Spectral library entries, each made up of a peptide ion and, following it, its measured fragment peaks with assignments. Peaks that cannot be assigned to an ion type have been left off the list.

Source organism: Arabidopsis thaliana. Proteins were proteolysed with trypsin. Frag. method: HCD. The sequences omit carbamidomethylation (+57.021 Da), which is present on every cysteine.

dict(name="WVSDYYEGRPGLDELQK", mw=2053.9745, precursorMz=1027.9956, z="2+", productMz=[159.091, 257.161, 258.160, 275.170, 286.155, 366.130, 784.387, 784.886, 885.425, 899.488, 1019.472, 1112.601, 1156.508, 1241.652, 1253.541, 1404.703, 1538.696, 1567.778, 1667.742, 1682.812, 1752.807, 1769.827], height=[36.2, 17.6, 100.0, 14.2, 31.4, 12.3, 13.4, 18.0, 15.5, 21.7, 12.7, 37.1, 24.8, 30.8, 17.7, 50.6, 27.0, 27.1, 24.0, 16.1, 21.7, 74.5], label=["W immonium", "y2-H2O", "a2", "y2", "b2", "int SDY", "y13 2+", "y13 2+ isotope", "y15 2+", "y8", "prec-NH3 2+", "y10", "b9", "y11", "b10", "y12", "b13", "y13", "b14", "y14", "y15-NH3", "y15"])
Probability: 99%

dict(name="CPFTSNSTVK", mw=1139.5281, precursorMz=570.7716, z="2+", productMz=[120.080, 129.102, 130.086, 133.043, 147.112, 217.134, 230.095, 240.080, 245.128, 246.181, 346.178, 347.229, 405.158, 434.261, 481.748, 490.756, 548.304, 561.766, 635.335, 736.383, 776.300, 865.438, 877.354, 883.450, 980.501], height=[33.8, 34.4, 19.6, 50.5, 31.3, 25.9, 14.3, 8.1, 14.5, 10.8, 8.1, 13.7, 35.6, 13.3, 9.8, 18.0, 15.5, 13.0, 50.5, 100.0, 8.3, 13.2, 12.6, 91.4, 16.8], label=["F immonium", "y1-H2O", "y1-NH3", "a1", "y1", "int PF-CO", "a2", "b2-H2O", "int PF", "y2", "int PFT", "y3", "b3", "y4", "y9-H2O 2+", "y9 2+", "y5", "prec-H2O 2+", "y6", "y7", "b7-H2O", "y8-H2O", "b8-H2O", "y8", "y9"])
Probability: 99%

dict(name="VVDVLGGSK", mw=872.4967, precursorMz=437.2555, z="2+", productMz=[129.102, 130.086, 147.113, 171.149, 199.144, 234.145, 291.166, 314.171, 348.188, 461.271, 560.339, 675.364, 774.429], height=[41.2, 9.5, 18.4, 100.0, 17.8, 24.3, 29.0, 17.7, 81.6, 53.0, 20.6, 54.4, 14.6], label=["y1-H2O", "y1-NH3", "y1", "a2", "b2", "y2", "y3", "b3", "y4", "y5", "y6", "y7", "y8"])
Probability: 99%